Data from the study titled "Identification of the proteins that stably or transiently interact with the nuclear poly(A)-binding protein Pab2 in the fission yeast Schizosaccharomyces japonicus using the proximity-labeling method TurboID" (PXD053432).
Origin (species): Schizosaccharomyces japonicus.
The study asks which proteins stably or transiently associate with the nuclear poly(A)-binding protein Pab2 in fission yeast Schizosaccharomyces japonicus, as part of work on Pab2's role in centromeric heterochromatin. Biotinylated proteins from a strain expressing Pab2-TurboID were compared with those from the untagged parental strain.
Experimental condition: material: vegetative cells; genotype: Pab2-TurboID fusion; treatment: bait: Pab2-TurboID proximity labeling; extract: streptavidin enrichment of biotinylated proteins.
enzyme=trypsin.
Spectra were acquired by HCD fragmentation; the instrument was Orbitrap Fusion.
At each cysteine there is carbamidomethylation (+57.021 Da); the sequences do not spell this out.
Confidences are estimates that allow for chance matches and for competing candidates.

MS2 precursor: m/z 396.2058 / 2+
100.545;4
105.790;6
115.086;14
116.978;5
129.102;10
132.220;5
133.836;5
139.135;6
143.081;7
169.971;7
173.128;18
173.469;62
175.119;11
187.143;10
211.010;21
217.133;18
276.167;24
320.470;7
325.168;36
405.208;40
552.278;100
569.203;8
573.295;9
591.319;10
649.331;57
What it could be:
#1 AAPFETR: firm
Monoisotopic mass: 790.3974 Da; Precursor error: -0.4 ppm; Bonds covered: 5 of 6; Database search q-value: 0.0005; Measured neutral mass: 790.397 Da
Annotation: 115.086 a2, 143.081 b2, 175.119 y1, 276.167 y2, 325.168 y5 2+, 405.208 y3, 552.278 y4, 649.331 y5